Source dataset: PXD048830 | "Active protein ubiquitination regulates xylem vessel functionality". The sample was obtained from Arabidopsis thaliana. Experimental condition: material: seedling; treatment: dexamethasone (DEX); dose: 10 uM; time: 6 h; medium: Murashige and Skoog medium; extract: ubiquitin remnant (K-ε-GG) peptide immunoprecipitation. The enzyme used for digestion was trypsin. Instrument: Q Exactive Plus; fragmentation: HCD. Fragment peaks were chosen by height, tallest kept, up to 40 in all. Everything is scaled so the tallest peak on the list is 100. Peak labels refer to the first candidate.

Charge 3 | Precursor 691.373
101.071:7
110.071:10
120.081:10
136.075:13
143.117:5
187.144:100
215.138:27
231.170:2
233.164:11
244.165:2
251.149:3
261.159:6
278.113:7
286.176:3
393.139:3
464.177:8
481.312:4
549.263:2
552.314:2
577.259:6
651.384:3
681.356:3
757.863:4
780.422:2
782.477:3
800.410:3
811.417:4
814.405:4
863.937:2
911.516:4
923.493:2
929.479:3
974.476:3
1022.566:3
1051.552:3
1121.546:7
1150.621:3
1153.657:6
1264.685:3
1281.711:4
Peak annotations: 231.170 (y2 +VL); 481.312 (y4 +HL); 782.477 (y7 +STL); 911.516 (y8 +E); 1153.657 (y9 +K[+114.0429]); 1281.711 (y10 +Q); 929.479 (y15(2+)); 215.138 (b2 +TL); 286.176 (b3 +A); 1264.685 (y10-NH3); 187.144 (a2); 251.149 (internal LH); 278.113 (internal YN); 393.139 (internal DYN); 464.177 (internal ADYN); 101.071 (Imm-Q); 110.071 (Imm-H); 136.075 (Imm-Y)
Putative IDs:
* TLADYNIQK[+114.0429]ESTLHLVL, probability 0.50
* TLADYNIQK[+114.0429]ESTLHLVI, probability 0.50
The sequence fits with Ile and with Leu.
Precursor neutral mass: 2071.097 Da